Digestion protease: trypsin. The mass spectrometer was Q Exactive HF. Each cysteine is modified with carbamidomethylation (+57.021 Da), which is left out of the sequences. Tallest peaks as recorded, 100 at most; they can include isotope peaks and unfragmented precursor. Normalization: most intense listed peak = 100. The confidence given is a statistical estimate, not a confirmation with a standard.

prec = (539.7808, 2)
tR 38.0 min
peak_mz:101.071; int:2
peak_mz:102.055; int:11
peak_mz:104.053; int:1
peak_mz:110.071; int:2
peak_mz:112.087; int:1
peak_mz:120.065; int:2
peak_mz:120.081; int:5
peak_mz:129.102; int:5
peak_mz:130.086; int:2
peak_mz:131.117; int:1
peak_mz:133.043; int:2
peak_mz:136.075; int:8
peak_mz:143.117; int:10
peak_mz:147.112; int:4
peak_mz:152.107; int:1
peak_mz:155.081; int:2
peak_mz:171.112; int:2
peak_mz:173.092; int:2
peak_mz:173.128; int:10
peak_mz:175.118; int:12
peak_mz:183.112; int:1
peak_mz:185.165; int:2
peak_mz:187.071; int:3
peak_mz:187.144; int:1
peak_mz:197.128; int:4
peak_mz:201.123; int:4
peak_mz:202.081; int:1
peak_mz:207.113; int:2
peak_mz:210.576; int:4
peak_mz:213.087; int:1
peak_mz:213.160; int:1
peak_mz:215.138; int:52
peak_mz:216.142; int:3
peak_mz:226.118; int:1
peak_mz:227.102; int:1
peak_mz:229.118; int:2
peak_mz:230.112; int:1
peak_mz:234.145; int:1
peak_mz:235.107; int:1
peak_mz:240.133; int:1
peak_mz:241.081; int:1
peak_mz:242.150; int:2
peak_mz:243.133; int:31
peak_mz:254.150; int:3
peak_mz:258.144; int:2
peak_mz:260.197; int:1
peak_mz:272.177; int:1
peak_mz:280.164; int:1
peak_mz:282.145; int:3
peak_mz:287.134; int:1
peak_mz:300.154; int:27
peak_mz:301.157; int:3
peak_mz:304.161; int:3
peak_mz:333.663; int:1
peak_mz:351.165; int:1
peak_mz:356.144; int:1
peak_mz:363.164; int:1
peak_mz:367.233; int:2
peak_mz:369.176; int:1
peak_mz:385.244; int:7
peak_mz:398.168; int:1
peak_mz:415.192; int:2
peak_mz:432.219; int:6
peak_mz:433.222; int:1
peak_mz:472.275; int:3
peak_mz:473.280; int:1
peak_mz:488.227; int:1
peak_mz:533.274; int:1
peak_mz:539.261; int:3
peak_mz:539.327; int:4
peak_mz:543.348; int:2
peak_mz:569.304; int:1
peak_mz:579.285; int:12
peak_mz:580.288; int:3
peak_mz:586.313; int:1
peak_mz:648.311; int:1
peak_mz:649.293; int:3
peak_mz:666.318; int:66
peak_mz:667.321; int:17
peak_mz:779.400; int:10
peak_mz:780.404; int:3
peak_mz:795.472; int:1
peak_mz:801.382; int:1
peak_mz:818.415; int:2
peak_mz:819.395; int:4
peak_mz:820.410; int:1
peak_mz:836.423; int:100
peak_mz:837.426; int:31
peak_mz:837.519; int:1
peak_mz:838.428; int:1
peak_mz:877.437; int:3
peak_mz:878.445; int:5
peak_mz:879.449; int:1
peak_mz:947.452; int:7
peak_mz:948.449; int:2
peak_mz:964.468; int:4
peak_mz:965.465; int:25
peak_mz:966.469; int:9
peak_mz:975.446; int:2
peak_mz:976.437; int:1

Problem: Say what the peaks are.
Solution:
  836.42 y7
  666.32 y5
  215.14 a2
  243.13 b2
  837.43 y7 isotope
  300.15 b3
  965.47 y8
  667.32 y5 isotope
  579.29 y4
  175.12 y1
  102.06 imm(E)
  143.12 GI-CO internal
  173.13 IS-CO internal
  779.40 y6
  966.47 y8 isotope
  947.45 y8-H2O
  432.22 y3
  120.08 imm(F)
  819.40 y7-NH3
  201.12 IS internal
  216.14 a2 isotope
  780.40 y6 isotope
  187.07 EG internal
  301.16 b3 isotope
  304.16 y2
  282.15 b3-H2O
  649.29 y5-NH3
  580.29 y4 isotope
  101.07 imm(Q)
  948.45 y8-H2O isotope
  171.11 GI internal
  818.42 y7-H2O
  207.11 SF-CO internal
  258.14 GIS internal
  415.19 y3-NH3
  183.11 IS-H2O internal
  363.16 SFQ internal
  235.11 SF internal
  287.13 y2-NH3
  433.22 y3 isotope
  838.43 y7 2nd isotope
  648.31 y5-H2O
  112.09 imm(R-NH3)
  333.66 y5++
  240.13 GIS-H2O internal

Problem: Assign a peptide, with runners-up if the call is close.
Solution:
- LEGISFQER (0.99)